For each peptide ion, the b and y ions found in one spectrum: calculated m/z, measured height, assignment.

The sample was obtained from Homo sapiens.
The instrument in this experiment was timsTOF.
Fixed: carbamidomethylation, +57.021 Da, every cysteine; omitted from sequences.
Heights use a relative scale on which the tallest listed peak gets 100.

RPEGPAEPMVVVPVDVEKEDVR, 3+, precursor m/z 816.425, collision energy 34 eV
(274.187 62) = y2;
(383.204 61) = b3;
(417.709 62) = b8++;
(437.735 91) = y7++;
(483.229 63) = b9++;
(518.257 43) = y4;
(532.763 58) = b10++;
(582.298 100) = b11++;
(593.309 54) = y10++;
(608.315 78) = b6;
(631.832 99) = b12++;
(642.843 62) = y11++;
(646.352 32) = y5;
(737.358 29) = b7;
(741.912 74) = y13++;
(855.958 38) = y15++;
(965.451 40) = b9;
(989.490 36) = y8;
(1064.519 57) = b10;
(1087.544 77) = b20++;
(1088.558 44) = y9;
(1137.078 48) = b21++;
(1163.588 20) = b11;
(1185.611 50) = y10;
(1262.656 21) = b12;
(1284.679 54) = y11;
(1383.748 40) = y12

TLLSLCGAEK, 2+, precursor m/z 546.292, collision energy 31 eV
(215.139 30) = b2;
(328.223 15) = b3;
(404.214 21) = y4;
(415.255 15) = b4;
(564.245 30) = y5;
(677.329 41) = y6;
(764.361 92) = y7;
(877.445 100) = y8;
(990.529 15) = y9

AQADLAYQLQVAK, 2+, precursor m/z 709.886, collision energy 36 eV
(218.150 68) = y2;
(271.140 43) = b3;
(317.218 17) = y3;
(386.167 91) = b4;
(445.277 100) = y4;
(499.251 30) = b5;
(558.361 17) = y5;
(570.288 65) = b6;
(686.420 40) = y6;
(733.352 40) = b7;
(849.483 85) = y7;
(861.410 37) = b8;
(920.520 28) = y8;
(974.494 25) = b9;
(1033.604 25) = y9;
(1102.553 26) = b10;
(1148.631 27) = y10;
(1201.621 40) = b11;
(1219.668 46) = y11